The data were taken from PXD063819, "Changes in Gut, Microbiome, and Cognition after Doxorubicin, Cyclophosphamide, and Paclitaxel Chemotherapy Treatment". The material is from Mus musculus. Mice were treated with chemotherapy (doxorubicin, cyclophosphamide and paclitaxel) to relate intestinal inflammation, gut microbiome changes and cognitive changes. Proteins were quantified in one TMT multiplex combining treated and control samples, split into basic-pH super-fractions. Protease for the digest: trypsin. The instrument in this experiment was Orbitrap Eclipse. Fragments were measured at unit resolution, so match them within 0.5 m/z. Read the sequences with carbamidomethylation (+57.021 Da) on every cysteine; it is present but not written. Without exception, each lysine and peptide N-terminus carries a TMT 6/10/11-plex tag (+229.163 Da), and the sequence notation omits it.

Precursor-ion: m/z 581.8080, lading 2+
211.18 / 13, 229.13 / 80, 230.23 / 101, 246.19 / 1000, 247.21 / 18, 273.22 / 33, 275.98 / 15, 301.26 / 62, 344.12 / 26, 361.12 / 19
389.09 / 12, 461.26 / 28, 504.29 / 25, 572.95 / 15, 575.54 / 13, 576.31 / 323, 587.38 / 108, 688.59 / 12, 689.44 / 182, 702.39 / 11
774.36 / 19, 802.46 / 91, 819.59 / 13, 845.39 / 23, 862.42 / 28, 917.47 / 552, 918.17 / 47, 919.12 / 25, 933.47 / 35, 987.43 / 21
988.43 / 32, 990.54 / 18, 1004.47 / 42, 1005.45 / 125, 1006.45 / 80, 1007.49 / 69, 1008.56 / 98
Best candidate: ACDLLDAR
Chance of being right: 99%
Share of listed intensity explained: 75%; Cleavages seen: 7 of 7; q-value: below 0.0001; Protein match: Aldo-keto reductase family 1 member B7 (Akr1b7, P21300); Protein positions: 298-305; Precursor neutral mass: 1161.601 Da; Residues the ladder does not order: none
Assigned peaks: y(2)-NH3+ = 229.13, y(2)+ = 246.19, a(1)+ = 273.22, b(1)+ = 301.26, y(3)-NH3+ = 344.12, b(2)+ = 461.26, b(3)+ = 576.31, y(5)+ = 587.38, b(4)+ = 689.44, b(5)+ = 802.46, y(7)-NH3+ = 845.39, y(7)+ = 862.42, b(6)+ = 917.47, b(7)+ = 988.43